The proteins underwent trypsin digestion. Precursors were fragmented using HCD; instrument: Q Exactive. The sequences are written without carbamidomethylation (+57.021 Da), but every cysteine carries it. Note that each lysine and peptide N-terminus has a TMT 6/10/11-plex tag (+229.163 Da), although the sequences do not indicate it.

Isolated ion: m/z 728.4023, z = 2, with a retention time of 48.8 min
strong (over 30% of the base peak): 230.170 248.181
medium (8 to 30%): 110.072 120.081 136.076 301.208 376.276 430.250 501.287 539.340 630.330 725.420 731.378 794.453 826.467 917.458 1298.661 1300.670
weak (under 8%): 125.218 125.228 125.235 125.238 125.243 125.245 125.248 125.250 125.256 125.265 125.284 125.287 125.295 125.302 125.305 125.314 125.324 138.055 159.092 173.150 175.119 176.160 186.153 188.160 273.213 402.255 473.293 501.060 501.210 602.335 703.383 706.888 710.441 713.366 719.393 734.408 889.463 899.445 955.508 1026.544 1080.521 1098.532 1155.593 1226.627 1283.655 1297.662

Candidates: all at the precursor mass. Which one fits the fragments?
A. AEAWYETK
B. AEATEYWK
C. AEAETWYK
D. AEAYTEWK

Answer: C (AEAETWYK). b and y ions that find a matching peak: 8 for A, 11 for B, 14 for C and 8 for D.

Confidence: probable
Ion assignments: [(136.076, "immonium Y"), (159.092, "immonium W"), (230.170, "cleaved tag"), (273.213, "a1"), (301.208, "b1"), (376.276, "y1"), (402.255, "a2"), (430.250, "b2"), (473.293, "a3"), (501.287, "b3"), (539.340, "y2"), (602.335, "a4"), (630.330, "b4"), (703.383, "a5"), (713.366, "b5-H2O"), (719.393, "precursor-H2O(2+)"), (725.420, "y3"), (731.378, "b5"), (826.467, "y4"), (889.463, "a6"), (899.445, "b6-H2O"), (917.458, "b6"), (955.508, "y5"), (1026.544, "y6"), (1080.521, "b7"), (1155.593, "y7")]